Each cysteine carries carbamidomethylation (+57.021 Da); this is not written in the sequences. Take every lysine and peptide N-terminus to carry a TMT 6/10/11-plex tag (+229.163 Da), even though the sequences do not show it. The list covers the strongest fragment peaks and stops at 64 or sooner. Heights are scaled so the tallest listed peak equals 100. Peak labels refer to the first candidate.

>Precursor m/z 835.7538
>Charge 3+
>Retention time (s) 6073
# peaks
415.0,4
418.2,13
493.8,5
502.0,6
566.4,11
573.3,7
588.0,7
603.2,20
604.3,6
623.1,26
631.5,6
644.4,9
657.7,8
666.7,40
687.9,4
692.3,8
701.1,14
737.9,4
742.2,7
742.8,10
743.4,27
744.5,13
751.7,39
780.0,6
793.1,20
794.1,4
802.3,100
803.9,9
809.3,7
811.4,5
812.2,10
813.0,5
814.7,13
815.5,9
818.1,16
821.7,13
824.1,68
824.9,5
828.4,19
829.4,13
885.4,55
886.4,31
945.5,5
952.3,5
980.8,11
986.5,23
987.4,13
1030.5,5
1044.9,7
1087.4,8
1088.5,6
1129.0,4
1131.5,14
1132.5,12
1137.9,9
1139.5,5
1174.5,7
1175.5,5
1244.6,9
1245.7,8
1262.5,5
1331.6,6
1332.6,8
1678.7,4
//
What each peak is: y4 at 418.2, y10^2 at 493.8, b9^2 at 566.4, b3 at 573.3, y12^2 at 588.0, y6 at 603.2, y6 iso1 at 604.3, y13^2 at 631.5, b4 at 644.4, b11^2 at 666.7, y14^2 at 687.9, b12-H2O^2 at 701.1, b5 at 743.4, b5 iso1 at 744.5, y8 at 828.4, y8 iso1 at 829.4, y9 at 885.4, y9 iso1 at 886.4, b7 at 945.5, b18^2 at 980.8, y10 at 986.5, y10 iso1 at 987.4, y11 at 1087.4, y11 iso1 at 1088.5, b9 at 1131.5, b9 iso1 at 1132.5, b21^2 at 1137.9, y12 at 1174.5, y12 iso1 at 1175.5, b10 at 1244.6, b10 iso1 at 1245.7, b11 at 1331.6
Likeliest peptide: MVLAVSDGELSSTTGPQGQGEGR
Conf.: firm, 99%
Modified residues: only the fixed ones | Molecular formula: C100[13C]4H174N29[15N]O39S | Calculated mass: 2504.2380 Da | Matched intensity: 49% | Bond coverage: 15 of 22 | From protein: Regulator of G-protein signaling 14 (RGS14, O43566) | Species: Homo sapiens | Residues the ladder does not order: M1-L3, S6-D7, G8-E9, P16-Q17, G20-E21, G22-R23

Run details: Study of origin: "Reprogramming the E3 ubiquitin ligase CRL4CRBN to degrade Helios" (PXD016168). The sample originates from Homo sapiens. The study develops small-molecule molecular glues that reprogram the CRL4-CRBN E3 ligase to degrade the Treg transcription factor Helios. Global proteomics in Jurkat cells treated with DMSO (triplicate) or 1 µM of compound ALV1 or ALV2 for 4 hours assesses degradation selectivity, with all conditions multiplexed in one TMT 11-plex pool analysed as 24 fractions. Sample conditions: run type: fraction series; strain: Jurkat; material: cells; health: T-cell acute lymphoblastic leukemia cell line; time: 4 hours; tmt channels: vehicle (DMSO) x3, ALV1 1 µM, ALV2 1 µM; fraction: 4. The proteins had been digested by trypsin. Acquisition: CID on Orbitrap Fusion Lumos. The fragment scans are low resolution (about ±0.5 m/z).